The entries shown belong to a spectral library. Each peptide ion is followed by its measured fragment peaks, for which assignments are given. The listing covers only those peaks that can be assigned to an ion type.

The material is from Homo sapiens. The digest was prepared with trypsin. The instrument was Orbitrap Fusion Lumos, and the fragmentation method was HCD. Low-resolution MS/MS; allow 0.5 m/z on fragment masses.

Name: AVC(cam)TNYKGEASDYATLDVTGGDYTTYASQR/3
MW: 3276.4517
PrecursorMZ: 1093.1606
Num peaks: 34
171.1 78 b2
390.2 186 y3
461.2 166 y4
546.2 73 b5
624.3 149 y5
648.7 148 b12(2+)
709.3 73 b6
710.3 81 y13(2+)
725.2 152 y6
765.9 122 b14(2+)
807.5 126 b15-18(2+)
816.5 95 b15(2+)
826.3 269 y7
827.3 104 y7+i
989.4 256 y8
990.4 156 y8+i
1023.3 132 b9
1104.4 144 y9
1105.4 87 y9+i
1161.4 411 y10
1162.4 195 y10+i
1218.4 844 y11
1219.5 410 y11+i
1296.4 238 b12
1297.5 124 b12+i
1319.5 999 y12
1320.5 534 y12+i
1418.5 273 y13
1419.5 118 y13+i
1459.5 108 b13
1530.5 164 b14
1531.5 76 b14+i
1533.6 353 y14
1534.6 204 y14+i
Confidence: 99%

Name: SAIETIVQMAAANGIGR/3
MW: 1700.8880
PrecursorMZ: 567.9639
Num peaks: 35
159.0 165 b2
175.0 136 y1
215.1 100 y2-17
232.1 169 y2
272.1 159 b3
345.1 98 y3
385.1 96 y4-17
401.1 112 b4
402.2 324 y4
502.2 191 b5
516.2 625 y5
517.2 173 y5+i
570.3 136 y6-17
587.2 779 y6
588.2 287 y6+i
597.3 359 b6-18
598.2 182 b6-18+i
615.3 251 b6
658.3 999 y7
659.3 432 y7+i
696.3 126 b7-18
714.4 192 b7
715.4 97 b7+i
729.3 819 y8
730.3 344 y8+i
842.4 239 b8
843.3 162 b8+i
860.3 571 y9
861.3 335 y9+i
971.4 108 y10-17
973.4 98 b9
988.4 257 y10
989.4 111 y10+i
1087.4 124 y11
1088.5 97 y11+i
Confidence: 90%

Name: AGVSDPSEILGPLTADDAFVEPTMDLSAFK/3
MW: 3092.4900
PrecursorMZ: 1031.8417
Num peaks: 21
183.1 246 y3(2+)
294.2 180 y2
365.1 199 y3
430.1 195 b5
452.2 165 y4
565.3 256 y5
614.1 160 b7
743.2 216 b8
811.0 177 b17-18(2+)
856.3 259 b9
912.4 166 y8
969.4 433 b10
970.3 299 b10+i
1009.4 999 y9
1010.5 809 y9+i
1120.5 194 y10-18
1121.5 158 y10-18+i
1138.4 646 y10
1139.4 468 y10+i
1237.5 487 y11
1238.5 386 y11+i
Confidence: 99%

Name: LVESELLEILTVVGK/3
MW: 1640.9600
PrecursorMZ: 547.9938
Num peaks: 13
187.0 140 y2-17
204.1 196 y2
213.1 352 b2
303.2 235 y3
402.2 197 y4
503.2 999 y5
504.2 282 y5+i
616.4 433 y6
617.3 166 y6+i
671.3 268 b6
729.3 448 y7
858.5 224 y8
913.4 188 b8
Confidence: 99%

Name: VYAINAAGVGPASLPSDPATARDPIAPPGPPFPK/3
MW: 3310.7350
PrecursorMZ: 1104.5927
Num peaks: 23
235.2 170 a2
244.1 114 y2
263.1 204 b2
334.1 346 b3
370.3 75 y7(2+)
585.3 208 y5
586.2 98 y5+i
632.3 85 b6
739.4 99 y7
760.3 82 b8
836.4 567 y8
859.4 76 b9
865.2 513 y17(2+)
907.4 93 y9
1014.8 484 y20(2+)
1114.9 123 y22(2+)
1117.5 221 y11
1118.6 182 y11+i
1198.9 379 y24(2+)
1227.4 999 y25(2+)
1305.5 495 y27(2+)
1376.3 96 y29(2+)
1728.8 177 y17
Confidence: 90%